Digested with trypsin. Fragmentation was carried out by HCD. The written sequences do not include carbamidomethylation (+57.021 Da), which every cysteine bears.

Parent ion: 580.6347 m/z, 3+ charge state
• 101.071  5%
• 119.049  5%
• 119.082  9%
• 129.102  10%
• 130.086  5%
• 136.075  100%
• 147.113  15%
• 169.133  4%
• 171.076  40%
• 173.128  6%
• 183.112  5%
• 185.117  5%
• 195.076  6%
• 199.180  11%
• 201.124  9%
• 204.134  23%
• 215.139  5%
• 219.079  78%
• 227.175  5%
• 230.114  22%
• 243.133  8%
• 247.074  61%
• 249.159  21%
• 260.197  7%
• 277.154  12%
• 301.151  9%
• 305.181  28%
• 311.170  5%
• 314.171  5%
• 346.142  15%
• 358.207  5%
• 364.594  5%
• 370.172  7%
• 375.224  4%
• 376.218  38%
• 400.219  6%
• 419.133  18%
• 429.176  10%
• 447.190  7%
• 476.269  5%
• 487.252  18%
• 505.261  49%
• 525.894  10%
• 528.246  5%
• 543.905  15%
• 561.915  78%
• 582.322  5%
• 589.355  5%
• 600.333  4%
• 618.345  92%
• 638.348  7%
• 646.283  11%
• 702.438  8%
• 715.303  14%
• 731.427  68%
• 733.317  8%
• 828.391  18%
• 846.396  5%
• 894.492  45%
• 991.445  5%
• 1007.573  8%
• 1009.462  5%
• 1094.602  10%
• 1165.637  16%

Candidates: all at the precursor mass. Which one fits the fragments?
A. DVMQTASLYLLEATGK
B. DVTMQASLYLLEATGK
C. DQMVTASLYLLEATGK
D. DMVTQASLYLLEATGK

Answer: D

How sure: 99%
Interpreted peaks:
imm(Q) 101.071
y1-H2O+ 129.102
y1-NH3+ 130.086
imm(Y) 136.075
y1+ 147.113
int VT-CO 173.128
int VT-H2O 183.112
int LL-CO 199.180
int VT 201.124
y2+ 204.134
int LE-CO 215.139
a2+ 219.079
int LL 227.175
int TQ 230.114
int LE 243.133
b2+ 247.074
int LY-CO 249.159
int LY 277.154
int TQA 301.151
y3+ 305.181
int LEA 314.171
b3+ 346.142
y4-H2O+ 358.207
y4+ 376.218
int VTQA 400.219
b4-H2O+ 429.176
b4+ 447.190
y5-H2O+ 487.252
y5+ 505.261
y6-H2O+ 600.333
y6+ 618.345
y12-H2O++ 638.348
b6+ 646.283
b7-H2O+ 715.303
y7+ 731.427
b7+ 733.317
b8-H2O+ 828.391
b8+ 846.396
y8+ 894.492
b9-H2O+ 991.445
y9+ 1007.573
b9+ 1009.462
y10+ 1094.602
y11+ 1165.637